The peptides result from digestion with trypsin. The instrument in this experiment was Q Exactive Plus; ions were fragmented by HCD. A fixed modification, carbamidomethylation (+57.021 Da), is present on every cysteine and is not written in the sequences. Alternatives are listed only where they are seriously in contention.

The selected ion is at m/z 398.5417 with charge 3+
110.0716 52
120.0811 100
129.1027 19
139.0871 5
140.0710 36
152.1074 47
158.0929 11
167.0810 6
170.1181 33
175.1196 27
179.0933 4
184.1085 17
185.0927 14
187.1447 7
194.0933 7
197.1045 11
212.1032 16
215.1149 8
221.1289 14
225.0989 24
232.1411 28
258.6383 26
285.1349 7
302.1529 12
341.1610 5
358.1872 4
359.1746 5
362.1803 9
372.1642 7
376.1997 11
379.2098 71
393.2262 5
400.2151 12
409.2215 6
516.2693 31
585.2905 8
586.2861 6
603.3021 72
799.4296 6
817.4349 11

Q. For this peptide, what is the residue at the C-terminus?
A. Arginine, R.

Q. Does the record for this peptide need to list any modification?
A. Yes, hydroxyisobutyrylation on K4.

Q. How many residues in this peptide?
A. 9 residues.

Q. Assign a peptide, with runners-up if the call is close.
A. QTFK(+86.04)SHFGR (90%)

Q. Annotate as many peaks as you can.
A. 175.1196 y1 +R | 232.1411 y2 +G | 379.2098 y3 +F | 516.2693 y4 +H | 258.6383 y4^2 | 603.3021 y5 +S | 302.1529 y5^2 | 817.4349 y6 +K(+86.04) | 409.2215 y6^2 | 158.0929 y1-NH3 | 215.1149 y2-NH3 | 362.1803 y3-NH3 | 585.2905 y5-H2O | 799.4296 y6-H2O | 400.2151 y6-H2O^2 | 212.1032 b2-H2O | 359.1746 b3-H2O | 197.1045 int. SH-CO | 225.0989 int. SH | 285.1349 int. HF | 110.0716 imm. H | 120.0811 imm. F

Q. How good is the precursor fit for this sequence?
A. Taking 398.5402 as the calculated m/z, the error equals +3.7 ppm.

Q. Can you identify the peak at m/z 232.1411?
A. Ion y2 is the peak at m/z 232.1411: the last 2 residues (GR), charge 1+.

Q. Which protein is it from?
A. Annexin A6 (Anxa6, P14824), residues 403 to 411; it is shared, with other genes numbering 1.

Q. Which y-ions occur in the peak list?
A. y1, y2, y3, y4, y5 and y6.